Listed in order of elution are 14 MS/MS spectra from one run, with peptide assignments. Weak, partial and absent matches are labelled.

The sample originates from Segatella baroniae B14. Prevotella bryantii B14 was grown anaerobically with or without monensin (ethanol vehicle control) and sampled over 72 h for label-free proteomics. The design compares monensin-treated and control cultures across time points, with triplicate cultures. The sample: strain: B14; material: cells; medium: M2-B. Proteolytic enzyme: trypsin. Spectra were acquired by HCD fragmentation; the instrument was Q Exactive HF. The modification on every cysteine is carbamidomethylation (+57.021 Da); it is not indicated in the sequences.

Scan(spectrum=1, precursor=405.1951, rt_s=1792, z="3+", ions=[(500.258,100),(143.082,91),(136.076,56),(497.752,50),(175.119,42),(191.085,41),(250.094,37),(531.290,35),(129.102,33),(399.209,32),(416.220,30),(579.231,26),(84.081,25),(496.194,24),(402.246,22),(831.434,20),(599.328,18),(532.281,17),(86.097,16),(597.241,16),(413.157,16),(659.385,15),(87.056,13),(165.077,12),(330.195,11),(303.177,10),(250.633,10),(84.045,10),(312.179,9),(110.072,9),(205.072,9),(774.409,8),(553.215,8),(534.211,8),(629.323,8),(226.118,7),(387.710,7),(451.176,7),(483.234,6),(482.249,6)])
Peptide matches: {"SMYGDKEVQR selected as M+1": "very strong, 99%"}
Taxon: Segatella baroniae
Marked peaks: 175.119 [y1]; 303.177 [y2]; 402.246 [y3]; 531.290 [y4]; 659.385 [y5]; 330.195 [y5^2+]; 774.409 [y6]; 387.710 [y6^2+]; 831.434 [y7]; 416.220 [y7^2+]; 497.752 [y8^2+]; 191.085 [a2]; 84.045 [immonium E-18]; 84.081 [immonium K-17]; 136.076 [immonium Y]

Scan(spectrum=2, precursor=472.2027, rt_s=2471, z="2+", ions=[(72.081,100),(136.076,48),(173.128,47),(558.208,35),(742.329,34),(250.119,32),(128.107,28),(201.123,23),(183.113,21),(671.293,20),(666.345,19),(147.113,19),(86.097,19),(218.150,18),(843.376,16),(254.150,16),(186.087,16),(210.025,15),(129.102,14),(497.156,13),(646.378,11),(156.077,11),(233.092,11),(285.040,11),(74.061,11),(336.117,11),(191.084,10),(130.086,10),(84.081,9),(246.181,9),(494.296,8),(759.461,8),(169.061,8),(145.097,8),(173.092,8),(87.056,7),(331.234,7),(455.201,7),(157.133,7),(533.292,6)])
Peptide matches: unassigned

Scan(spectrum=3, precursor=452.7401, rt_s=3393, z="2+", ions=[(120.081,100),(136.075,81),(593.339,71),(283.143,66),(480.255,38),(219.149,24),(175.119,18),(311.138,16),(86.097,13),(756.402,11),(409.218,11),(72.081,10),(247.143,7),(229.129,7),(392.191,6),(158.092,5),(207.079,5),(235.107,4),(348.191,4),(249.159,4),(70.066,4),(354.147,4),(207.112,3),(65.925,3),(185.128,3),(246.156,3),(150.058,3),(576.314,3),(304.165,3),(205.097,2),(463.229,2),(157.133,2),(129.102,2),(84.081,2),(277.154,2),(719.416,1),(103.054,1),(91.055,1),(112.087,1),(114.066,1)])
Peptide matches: {"FYLAYAR selected as M+1": "very strong, 99%"}
Taxon: Segatella baroniae
Marked peaks: 175.119 [y1]; 246.156 [y2]; 409.218 [y3]; 480.255 [y4]; 593.339 [y5]; 756.402 [y6]; 311.138 [b2]; 158.092 [y1-17]; 229.129 [y2-17]; 392.191 [y3-17]; 463.229 [y4-17]; 576.314 [y5-17]; 283.143 [a2]; 157.133 [int(LA-28)]; 185.128 [int(LA)]; 207.112 [int(AY-28)]; 235.107 [int(AY)]; 249.159 [int(YL-28)]; 277.154 [int(YL)]; 348.191 [int(YLA)]; 86.097 [immonium L/I]; 112.087 [immonium R-17]; 120.081 [immonium F]; 136.075 [immonium Y]

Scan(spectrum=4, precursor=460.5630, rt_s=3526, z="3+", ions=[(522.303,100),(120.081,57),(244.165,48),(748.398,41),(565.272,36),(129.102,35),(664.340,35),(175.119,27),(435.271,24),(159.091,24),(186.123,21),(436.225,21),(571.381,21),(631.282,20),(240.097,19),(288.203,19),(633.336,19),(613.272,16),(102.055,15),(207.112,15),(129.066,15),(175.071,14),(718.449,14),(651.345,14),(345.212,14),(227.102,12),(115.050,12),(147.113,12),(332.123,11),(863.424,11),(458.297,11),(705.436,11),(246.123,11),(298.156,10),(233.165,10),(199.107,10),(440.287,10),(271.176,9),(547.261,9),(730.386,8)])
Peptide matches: {"GGSWKDPESFIR selected as M+1": "very strong, 99%"}
Taxon: Segatella baroniae
Marked peaks: 175.119 [y1]; 288.203 [y2]; 435.271 [y3]; 522.303 [y4]; 651.345 [y5]; 748.398 [y6]; 863.424 [y7]; 115.050 [b2]; 631.282 [b6]; 271.176 [y2-17]; 633.336 [y5-18]; 730.386 [y6-18]; 613.272 [b6-18]; 199.107 [int(PE-28)]; 227.102 [int(PE)]; 102.055 [immonium E]; 120.081 [immonium F]; 159.091 [immonium W]

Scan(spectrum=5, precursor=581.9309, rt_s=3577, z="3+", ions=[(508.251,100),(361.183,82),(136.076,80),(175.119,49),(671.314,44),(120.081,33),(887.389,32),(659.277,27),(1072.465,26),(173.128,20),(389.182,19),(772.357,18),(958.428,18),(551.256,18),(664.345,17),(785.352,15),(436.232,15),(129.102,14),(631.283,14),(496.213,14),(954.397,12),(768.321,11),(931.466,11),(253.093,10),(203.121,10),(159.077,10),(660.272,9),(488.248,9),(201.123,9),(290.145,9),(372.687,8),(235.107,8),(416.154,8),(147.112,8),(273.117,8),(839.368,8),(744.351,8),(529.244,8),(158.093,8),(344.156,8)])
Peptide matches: {"GSVDHYIDANYFADR selected as M+1": "very strong, 99%"}
Taxon: Segatella baroniae
Marked peaks: 175.119 [y1]; 290.145 [y2]; 361.183 [y3]; 508.251 [y4]; 671.314 [y5]; 785.352 [y6]; 496.213 [b5]; 659.277 [b6]; 772.357 [b7]; 887.389 [b8]; 958.428 [b9]; 1072.465 [b10]; 158.093 [y1-17]; 273.117 [y2-17]; 344.156 [y3-17]; 839.368 [y7-17]; 954.397 [y8-17]; 631.283 [a6]; 253.093 [int(DH)]; 416.154 [int(DHY)]; 120.081 [immonium F]; 136.076 [immonium Y]

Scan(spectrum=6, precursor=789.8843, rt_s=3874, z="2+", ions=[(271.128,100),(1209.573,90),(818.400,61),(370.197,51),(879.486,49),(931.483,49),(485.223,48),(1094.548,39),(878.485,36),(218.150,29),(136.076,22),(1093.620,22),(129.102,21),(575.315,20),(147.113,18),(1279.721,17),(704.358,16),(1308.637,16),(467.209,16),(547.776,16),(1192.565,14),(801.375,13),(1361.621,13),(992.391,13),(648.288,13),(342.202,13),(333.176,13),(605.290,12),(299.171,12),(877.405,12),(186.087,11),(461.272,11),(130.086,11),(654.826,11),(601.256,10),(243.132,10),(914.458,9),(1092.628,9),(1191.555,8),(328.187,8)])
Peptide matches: {"[Formyl]-ELVDYLNENKDAK": "strong, 90%"}
Taxon: Segatella baroniae
Marked peaks: 147.113 [y1]; 218.150 [y2]; 333.176 [y3]; 461.272 [y4]; 575.315 [y5]; 704.358 [y6]; 818.400 [y7]; 931.483 [y8]; 1094.548 [y9]; 547.776 [y9^2+]; 1209.573 [y10]; 605.290 [y10^2+]; 1308.637 [y11]; 654.826 [y11^2+]; 271.128 [b2]; 370.197 [b3]; 485.223 [b4]; 648.288 [b5]; 1361.621 [b11]; 129.102 [y1-18]; 130.086 [y1-17]; 801.375 [y7-17]; 914.458 [y8-17]; 1191.555 [y10-18]; 467.209 [b4-18]; 243.132 [a2]; 342.202 [a3]; 328.187 [int(LVD)]; 136.076 [immonium Y]

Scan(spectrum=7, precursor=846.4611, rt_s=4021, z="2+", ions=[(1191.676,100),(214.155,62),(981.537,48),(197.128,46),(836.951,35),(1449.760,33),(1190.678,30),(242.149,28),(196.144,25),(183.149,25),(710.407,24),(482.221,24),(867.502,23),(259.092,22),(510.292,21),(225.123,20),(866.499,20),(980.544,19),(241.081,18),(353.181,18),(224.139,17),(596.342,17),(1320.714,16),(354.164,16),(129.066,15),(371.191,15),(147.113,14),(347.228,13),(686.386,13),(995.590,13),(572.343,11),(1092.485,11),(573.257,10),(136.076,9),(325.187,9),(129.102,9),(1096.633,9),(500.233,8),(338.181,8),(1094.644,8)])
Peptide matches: {"QIEEPIN[Deamidated]GVSIYSIK selected as M+1": "moderate, 70%", "QIEEPINGVSIYSIK selected as M+2": "very weak, 20%"}
Taxon: Segatella baroniae
Marked peaks for the leading candidate: 147.113 [y1]; 347.228 [y3]; 510.292 [y4]; 710.407 [y6]; 866.499 [y8]; 981.537 [y9]; 1191.676 [y11]; 596.342 [y11^2+]; 1320.714 [y12]; 1449.760 [y13]; 242.149 [b2]; 371.191 [b3]; 500.233 [b4]; 129.102 [y1-18]; 224.139 [b2-18]; 225.123 [b2-17]; 353.181 [b3-18]; 354.164 [b3-17]; 482.221 [b4-18]; 214.155 [a2]; 836.951 [p-18^2+]; 241.081 [int(EE-18)]; 259.092 [int(EE)]; 136.076 [immonium Y]; 867.502 [y8 isotope]

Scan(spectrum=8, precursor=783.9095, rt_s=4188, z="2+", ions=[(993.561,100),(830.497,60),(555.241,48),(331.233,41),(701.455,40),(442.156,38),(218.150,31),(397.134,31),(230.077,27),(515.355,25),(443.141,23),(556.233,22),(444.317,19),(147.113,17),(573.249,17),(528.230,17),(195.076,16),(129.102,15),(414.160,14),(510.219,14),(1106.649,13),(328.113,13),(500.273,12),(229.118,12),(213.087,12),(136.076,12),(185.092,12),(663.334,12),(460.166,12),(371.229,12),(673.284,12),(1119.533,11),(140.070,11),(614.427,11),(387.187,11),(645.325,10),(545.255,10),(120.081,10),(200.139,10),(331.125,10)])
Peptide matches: {"ETDNLYESVAIIAK selected as M+1": "very strong, 99%"}
Taxon: Segatella baroniae
Marked peaks: 147.113 [y1]; 218.150 [y2]; 331.233 [y3]; 444.317 [y4]; 515.355 [y5]; 614.427 [y6]; 701.455 [y7]; 830.497 [y8]; 993.561 [y9]; 1106.649 [y10]; 460.166 [b4]; 573.249 [b5]; 129.102 [y1-18]; 200.139 [y2-18]; 213.087 [b2-18]; 328.113 [b3-18]; 442.156 [b4-18]; 443.141 [b4-17]; 555.241 [b5-18]; 545.255 [a5]; 230.077 [int(DN)]; 331.125 [int(TDN)]; 371.229 [int(SVAI)]; 387.187 [int(ESVA)]; 136.076 [immonium Y]

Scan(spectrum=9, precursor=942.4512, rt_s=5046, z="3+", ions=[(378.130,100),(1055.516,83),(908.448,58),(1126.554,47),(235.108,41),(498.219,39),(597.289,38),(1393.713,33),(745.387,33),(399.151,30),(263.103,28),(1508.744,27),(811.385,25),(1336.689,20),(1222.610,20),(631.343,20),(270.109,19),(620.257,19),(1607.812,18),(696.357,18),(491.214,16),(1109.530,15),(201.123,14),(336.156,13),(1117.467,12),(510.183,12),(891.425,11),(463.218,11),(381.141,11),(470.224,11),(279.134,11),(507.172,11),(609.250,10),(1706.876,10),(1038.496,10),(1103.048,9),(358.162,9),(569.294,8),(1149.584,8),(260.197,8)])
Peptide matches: {"DFDIEPGDEVVVDGPLAFYNGNAELK selected as M+2": "very strong, 99%"}
Taxon: Segatella baroniae
Marked peaks: 260.197 [y2]; 631.343 [y6]; 745.387 [y7]; 908.448 [y8]; 1055.516 [y9]; 1126.554 [y10]; 1336.689 [y12]; 1393.713 [y13]; 1508.744 [y14]; 1607.812 [y15]; 1706.876 [y16]; 263.103 [b2]; 378.130 [b3]; 491.214 [b4]; 620.257 [b5]; 1117.467 [b10]; 891.425 [y8-17]; 1038.496 [y9-17]; 1109.530 [y10-17]; 1222.610 [y11-17]; 235.108 [a2]; 463.218 [a4]; 270.109 [int(PGD)]; 358.162 [int(DIE)]; 399.151 [int(EPGD)]; 498.219 [int(PGDEV)]; 597.289 [int(PGDEVV)]

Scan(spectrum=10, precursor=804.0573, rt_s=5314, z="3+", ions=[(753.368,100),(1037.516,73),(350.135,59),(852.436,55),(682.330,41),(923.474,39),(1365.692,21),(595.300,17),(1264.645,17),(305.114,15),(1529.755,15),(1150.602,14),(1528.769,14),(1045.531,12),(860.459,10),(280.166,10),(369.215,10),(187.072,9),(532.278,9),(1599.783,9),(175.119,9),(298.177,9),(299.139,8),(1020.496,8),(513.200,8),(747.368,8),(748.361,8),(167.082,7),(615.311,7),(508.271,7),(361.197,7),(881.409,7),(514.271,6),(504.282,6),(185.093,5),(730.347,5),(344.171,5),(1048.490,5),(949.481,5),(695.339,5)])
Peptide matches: {"DAYYPSLAYTNINAVASSFWR selected as M+1": "very strong, 99%"}
Taxon: Segatella baroniae
Marked peaks: 175.119 [y1]; 361.197 [y2]; 508.271 [y3]; 595.300 [y4]; 682.330 [y5]; 753.368 [y6]; 852.436 [y7]; 923.474 [y8]; 1037.516 [y9]; 1150.602 [y10]; 1264.645 [y11]; 1365.692 [y12]; 1528.769 [y13]; 1599.783 [y14]; 187.072 [b2]; 350.135 [b3]; 513.200 [b4]; 881.409 [b8]; 344.171 [y2-17]; 1020.496 [y9-17]; 167.082 [int(PS-18)]; 185.093 [int(PS)]; 280.166 [int(PSL-18)]; 298.177 [int(PSL)]; 369.215 [int(PSLA)]; 532.278 [int(PSLAY)]

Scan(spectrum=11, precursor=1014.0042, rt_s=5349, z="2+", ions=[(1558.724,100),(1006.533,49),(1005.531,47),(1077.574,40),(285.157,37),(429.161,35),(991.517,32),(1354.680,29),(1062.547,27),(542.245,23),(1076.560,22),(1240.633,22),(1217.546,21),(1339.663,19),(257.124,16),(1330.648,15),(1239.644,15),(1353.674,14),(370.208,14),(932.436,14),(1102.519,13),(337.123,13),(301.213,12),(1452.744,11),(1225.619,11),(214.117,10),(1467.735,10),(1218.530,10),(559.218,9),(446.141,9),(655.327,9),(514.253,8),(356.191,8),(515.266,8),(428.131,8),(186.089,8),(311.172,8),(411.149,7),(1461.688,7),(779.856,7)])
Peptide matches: {"VNAALPMIDAW[Dioxidation]YDAFGIK": "very weak, 35%"}
Marked peaks: 1102.519 [y9]; 1217.546 [y10]; 1330.648 [y11]; 1461.688 [y12]; 1558.724 [y13]; 779.856 [y13^2+]; 214.117 [b2]; 285.157 [b3]; 356.191 [b4]; 257.124 [int(NAA)]; 370.208 [int(NAAL)]

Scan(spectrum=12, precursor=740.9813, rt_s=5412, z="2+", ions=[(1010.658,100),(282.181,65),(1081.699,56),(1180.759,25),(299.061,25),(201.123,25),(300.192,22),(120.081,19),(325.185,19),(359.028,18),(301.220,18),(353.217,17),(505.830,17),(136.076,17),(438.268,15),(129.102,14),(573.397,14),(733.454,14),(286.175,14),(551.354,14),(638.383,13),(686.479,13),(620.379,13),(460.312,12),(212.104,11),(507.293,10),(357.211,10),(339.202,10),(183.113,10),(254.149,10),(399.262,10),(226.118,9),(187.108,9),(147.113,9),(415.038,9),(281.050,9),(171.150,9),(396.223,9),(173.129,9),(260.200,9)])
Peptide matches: {"LSVVAPNIILSIIK selected as M+1": "very strong, 99%"}
Taxon: Segatella baroniae
Marked peaks: 147.113 [y1]; 260.200 [y2]; 460.312 [y4]; 573.397 [y5]; 686.479 [y6]; 1010.658 [y9]; 505.830 [y9^2+]; 1081.699 [y10]; 1180.759 [y11]; 201.123 [b2]; 300.192 [b3]; 399.262 [b4]; 129.102 [y1-18]; 183.113 [b2-18]; 282.181 [b3-18]; 173.129 [a2]; 187.108 [int(SV)]; 212.104 [int(PN)]; 286.175 [int(SVV)]; 325.185 [int(PNI)]; 357.211 [int(SVVA)]; 396.223 [int(APNI)]; 438.268 [int(PNII)]; 551.354 [int(PNIIL)]; 638.383 [int(PNIILS)]

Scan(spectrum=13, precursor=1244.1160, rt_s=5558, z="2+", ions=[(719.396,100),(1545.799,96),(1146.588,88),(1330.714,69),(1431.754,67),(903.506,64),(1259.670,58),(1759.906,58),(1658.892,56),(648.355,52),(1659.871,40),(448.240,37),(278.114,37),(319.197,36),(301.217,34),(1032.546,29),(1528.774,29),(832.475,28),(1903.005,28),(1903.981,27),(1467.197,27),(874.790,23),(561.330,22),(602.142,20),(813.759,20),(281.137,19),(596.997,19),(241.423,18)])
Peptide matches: {"THM[Oxidation]LDRGLN[Deamidated]ALRMYPVPDDVR selected as M+1": "weak, 40%"}
Marked peaks: 1431.754 [y12]; 1659.871 [y14]; 1528.774 [y13-18]

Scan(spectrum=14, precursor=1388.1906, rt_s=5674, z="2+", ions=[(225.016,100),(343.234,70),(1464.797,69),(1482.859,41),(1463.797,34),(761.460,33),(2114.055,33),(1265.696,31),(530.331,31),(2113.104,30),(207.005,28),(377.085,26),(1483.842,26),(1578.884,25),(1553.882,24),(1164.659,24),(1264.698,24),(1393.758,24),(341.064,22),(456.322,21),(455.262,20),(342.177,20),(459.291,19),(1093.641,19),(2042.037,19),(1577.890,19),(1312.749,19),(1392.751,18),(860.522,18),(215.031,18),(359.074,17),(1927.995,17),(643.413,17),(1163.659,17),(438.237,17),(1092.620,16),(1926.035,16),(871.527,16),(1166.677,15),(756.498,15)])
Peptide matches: {"ELESFDQEDQAGLEQLADLLAAQIK selected as M+1": "strong, 90%"}
Taxon: Segatella baroniae
Marked peaks: 459.291 [y4]; 530.331 [y5]; 643.413 [y6]; 756.498 [y7]; 871.527 [y8]; 1312.749 [y12]; 1482.859 [y14]; 1553.882 [y15]; 1926.035 [y18]; 1166.677 [y11-17]